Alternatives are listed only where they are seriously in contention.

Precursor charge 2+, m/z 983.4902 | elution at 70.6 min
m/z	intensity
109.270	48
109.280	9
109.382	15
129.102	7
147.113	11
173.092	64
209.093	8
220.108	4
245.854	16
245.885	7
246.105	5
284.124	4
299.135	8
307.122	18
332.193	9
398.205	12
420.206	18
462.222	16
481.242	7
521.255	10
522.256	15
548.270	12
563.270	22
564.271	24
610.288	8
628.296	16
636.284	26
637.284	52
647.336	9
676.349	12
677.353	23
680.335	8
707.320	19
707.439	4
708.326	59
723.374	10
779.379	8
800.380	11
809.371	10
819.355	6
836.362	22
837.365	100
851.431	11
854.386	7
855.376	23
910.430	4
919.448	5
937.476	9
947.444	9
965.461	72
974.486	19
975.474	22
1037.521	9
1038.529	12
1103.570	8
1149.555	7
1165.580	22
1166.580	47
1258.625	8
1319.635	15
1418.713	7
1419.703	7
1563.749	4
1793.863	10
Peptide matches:
1. ERFQFPAQVTDVSENAK (confidence 90%)
Calculated monoisotopic mass: 1964.9592 Da; Error: +3.4 ppm; Intensity explained: 11%; Cleavages seen: 6 of 16; Neutral mass: 1964.966 Da; Order not fixed by the main ion series: E1-F5, P6-V9, T10-D11, S13-E14, N15-A16
Fragment ions: y1 = 147.113 | y3 = 332.193 | y5 = 548.270 | y6 = 647.336 | y12 = 1258.625 | b9 = 1103.570 | b11 = 1319.635 | b12 = 1418.713 | b16(2+) = 910.430 | y1-H2O = 129.102 | b14-NH3(2+) = 809.371 | prec-H2O(2+) = 974.486

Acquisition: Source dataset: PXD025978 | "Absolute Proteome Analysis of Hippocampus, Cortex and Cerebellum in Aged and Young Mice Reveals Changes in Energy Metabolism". Species: Mus musculus. Sample details: strain: C57BL/10J; extract: SDS lysate, MED FASP LysC and trypsin digest. Cleaved with trypsin. MS/MS on Q Exactive HF, fragmentation by HCD.